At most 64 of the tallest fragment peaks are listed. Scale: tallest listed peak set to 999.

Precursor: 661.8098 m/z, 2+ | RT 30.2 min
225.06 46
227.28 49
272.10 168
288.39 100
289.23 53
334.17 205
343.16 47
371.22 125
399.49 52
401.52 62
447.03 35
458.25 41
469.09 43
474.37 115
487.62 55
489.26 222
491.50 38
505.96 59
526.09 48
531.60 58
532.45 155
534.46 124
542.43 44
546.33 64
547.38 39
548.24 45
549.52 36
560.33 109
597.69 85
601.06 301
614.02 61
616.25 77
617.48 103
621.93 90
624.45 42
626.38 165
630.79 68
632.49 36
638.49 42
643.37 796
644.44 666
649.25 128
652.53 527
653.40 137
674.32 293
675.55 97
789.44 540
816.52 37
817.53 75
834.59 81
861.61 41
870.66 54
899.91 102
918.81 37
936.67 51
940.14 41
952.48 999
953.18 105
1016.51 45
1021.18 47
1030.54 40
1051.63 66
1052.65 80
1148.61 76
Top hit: AGE[+14.0157]VYDGQWQR
Probability correct: 0.90
PTMs: methylation on E3; Molecular formula: C58H83N17O19; Calculated monoisotopic mass: 1321.6051 Da; Backbone bonds with an ion: 8 of 10; Residues the ladder does not order: G7-Q8, W9-Q10
What each peak is: 272.10 [b3], 343.16 [a4], 371.22 [b4], 489.26 [y3], 597.69 [y9^2], 617.48 [y4 or y10-H2O^2], 626.38 [y10^2], 649.25 [b6], 652.53 [parent-H2O^2], 674.32 [y5], 789.44 [y6], 816.52 [b8-H2O], 952.48 [y7], 1051.63 [y8], 1148.61 [b10]

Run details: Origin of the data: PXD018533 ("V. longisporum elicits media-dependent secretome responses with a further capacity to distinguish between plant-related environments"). Species sampled: Verticillium longisporum. Recorded for this sample: strain: Vl43; material: culture supernatant (exoproteome); medium: simulated xylem medium; time: 4 days in test medium after 4 days pre-culture. Protein cleavage by trypsin. Data were collected with CID fragmentation on LTQ Orbitrap Velos. Fragment masses are of low resolution, good to about 0.5 m/z.